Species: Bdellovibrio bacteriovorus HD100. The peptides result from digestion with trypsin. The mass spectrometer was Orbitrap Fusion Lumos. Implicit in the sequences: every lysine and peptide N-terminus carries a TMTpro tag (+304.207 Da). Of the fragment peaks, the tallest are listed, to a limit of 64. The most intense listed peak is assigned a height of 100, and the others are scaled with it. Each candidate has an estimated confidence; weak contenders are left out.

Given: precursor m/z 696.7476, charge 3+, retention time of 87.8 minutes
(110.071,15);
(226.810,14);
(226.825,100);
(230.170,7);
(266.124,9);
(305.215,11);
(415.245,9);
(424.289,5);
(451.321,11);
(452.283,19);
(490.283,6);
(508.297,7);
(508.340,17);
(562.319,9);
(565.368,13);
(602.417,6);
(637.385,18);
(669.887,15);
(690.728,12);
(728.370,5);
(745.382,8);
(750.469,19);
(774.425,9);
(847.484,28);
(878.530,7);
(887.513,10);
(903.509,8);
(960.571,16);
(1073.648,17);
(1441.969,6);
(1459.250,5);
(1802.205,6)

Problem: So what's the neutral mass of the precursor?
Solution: It is 2087.221 Da, since (m/z − 1.00728) × 3 gives that value.

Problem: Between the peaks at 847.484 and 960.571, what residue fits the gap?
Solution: Gap 113.087: leucine or isoleucine (L/I), residue mass 113.084.

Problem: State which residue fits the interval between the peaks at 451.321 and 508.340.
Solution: Gap of 57.019 observed, consistent with residue mass 57.021 for glycine (G).

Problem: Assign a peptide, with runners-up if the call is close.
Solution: QELTAILHQLEGK
Confidence in the match: almost certain

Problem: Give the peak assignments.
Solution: 451.321 y1; 508.340 y2; 637.385 y3; 750.469 y4; 878.530 y5; 508.297 y6++; 562.319 b2; 847.484 b5; 960.571 b6; 1073.648 b7; 669.887 b9++; 110.071 immonium H; 305.215 intact tag

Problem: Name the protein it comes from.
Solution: Arginine--tRNA ligase (argS, Q6MLI2), residues 220 to 232.